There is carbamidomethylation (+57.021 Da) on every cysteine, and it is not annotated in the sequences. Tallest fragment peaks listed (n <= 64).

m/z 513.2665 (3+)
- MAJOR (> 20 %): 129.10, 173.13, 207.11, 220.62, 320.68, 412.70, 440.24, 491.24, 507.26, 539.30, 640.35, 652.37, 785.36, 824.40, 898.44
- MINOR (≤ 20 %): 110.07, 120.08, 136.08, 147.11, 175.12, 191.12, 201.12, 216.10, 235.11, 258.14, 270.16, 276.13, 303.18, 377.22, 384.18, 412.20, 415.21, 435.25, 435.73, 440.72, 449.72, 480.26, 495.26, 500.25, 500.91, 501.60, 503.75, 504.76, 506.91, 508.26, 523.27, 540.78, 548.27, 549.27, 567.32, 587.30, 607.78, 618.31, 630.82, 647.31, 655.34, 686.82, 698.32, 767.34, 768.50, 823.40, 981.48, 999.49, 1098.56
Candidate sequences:
1. SFRYGSSLTVHQR (firm)
Formula: C67H104N22O20
Annotated peaks: 110.07: imm(H); 120.08: imm(F); 136.08: imm(Y); 173.13: internal SL-CO; 175.12: y1; 201.12: internal SL; 207.11: a2; 220.62: y3^2; 235.11: b2; 270.16: y4^2; 303.18: y2; 320.68: y5^2; 377.22: y6^2; 384.18: b7-H2O^2; 440.24: y3; 440.72: b8-H2O^2; 449.72: b8^2; 491.24: b9-H2O^2; 500.25: b9^2; 507.26: precursor-H2O^3; 539.30: y4; 540.78: b10-H2O^2; 618.31: b11^2; 640.35: y5; 698.32: b6; 767.34: b7-H2O; 785.36: b7; 898.44: b8; 981.48: b9-H2O; 999.49: b9; 1098.56: b10

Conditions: Sample conditions: run type: standard. The fragments were produced by HCD. No biological sample was used; the peptides were synthesised.